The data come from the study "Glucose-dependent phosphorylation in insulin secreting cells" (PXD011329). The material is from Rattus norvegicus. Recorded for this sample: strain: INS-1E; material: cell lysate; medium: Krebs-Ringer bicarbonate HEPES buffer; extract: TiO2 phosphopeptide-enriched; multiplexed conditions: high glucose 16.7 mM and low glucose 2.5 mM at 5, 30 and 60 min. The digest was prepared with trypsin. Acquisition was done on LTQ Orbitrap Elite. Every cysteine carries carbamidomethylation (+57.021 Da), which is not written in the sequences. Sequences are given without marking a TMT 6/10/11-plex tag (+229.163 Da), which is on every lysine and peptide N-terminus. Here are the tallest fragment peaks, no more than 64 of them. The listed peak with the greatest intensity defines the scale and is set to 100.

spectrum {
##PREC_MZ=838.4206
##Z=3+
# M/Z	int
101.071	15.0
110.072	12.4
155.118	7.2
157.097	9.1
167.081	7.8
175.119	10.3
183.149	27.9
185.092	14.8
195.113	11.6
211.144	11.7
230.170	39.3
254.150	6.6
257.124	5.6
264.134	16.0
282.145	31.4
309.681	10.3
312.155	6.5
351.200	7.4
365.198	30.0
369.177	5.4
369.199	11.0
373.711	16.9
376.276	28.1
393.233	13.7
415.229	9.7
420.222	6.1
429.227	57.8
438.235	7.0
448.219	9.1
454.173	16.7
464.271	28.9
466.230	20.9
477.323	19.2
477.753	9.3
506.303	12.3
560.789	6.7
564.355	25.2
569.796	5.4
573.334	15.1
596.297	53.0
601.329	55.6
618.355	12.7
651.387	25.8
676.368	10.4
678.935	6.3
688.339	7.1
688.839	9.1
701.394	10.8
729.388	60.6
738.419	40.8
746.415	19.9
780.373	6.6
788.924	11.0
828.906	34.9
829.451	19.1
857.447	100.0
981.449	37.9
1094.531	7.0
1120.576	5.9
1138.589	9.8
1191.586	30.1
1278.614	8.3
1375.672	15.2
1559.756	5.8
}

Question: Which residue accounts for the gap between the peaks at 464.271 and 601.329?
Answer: The distance between the peaks is 137.058, which fits the residue mass of histidine (H), 137.059.

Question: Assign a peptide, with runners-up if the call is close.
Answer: YAHQQPPSPSPIY[Phospho]SSSTK
P(correct): 0.99

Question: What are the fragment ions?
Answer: 101.07: immonium Q, 110.07: immonium H, 157.10: int. PS-CO, 167.08: int. PS-H2O, 183.15: int. PI-CO, 185.09: int. PS, 195.11: int. PP, 211.14: int. PI, 230.17: whole tag, 257.12: int. QQ, 264.13: int. PPS-H2O, 282.15: int. PPS, 365.20: b_4^2+, 369.18: int. PSPS, 376.28: y_1, 393.23: b_1, 420.22: b_5-H2O^2+, 429.23: b_5^2+, 454.17: int. PIY[Phospho], 464.27: b_2, 466.23: int. PPSPS, 477.32: y_2, 477.75: b_6^2+, 560.79: b_8-H2O^2+, 564.36: y_3, 569.80: b_8^2+, 573.33: a_3, 596.30: y_8^2+, 601.33: b_3, 651.39: y_4, 688.34: y_10^2+, 688.84: y_10^2+ isotope, 701.39: a_4, 729.39: b_4, 738.42: y_5, 828.91: y_13^2+, 829.45: a_5, 857.45: b_5, 981.45: y_6, 1094.53: y_7, 1120.58: b_8-H2O, 1138.59: b_8, 1191.59: y_8, 1278.61: y_9, 1375.67: y_10, 1559.76: y_12

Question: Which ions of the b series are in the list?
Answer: b1, b2, b3, b4, b5, b6 and b8.

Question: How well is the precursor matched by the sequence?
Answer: The expected m/z is 838.4208, making the error -0.2 ppm.

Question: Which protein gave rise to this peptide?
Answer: Paxillin (Pxn, Q66H76), residues 76 to 93.

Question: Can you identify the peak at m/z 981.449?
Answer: m/z 981.449 is due to y_6, that is, the last 6 residues (YSSSTK), charge 1+.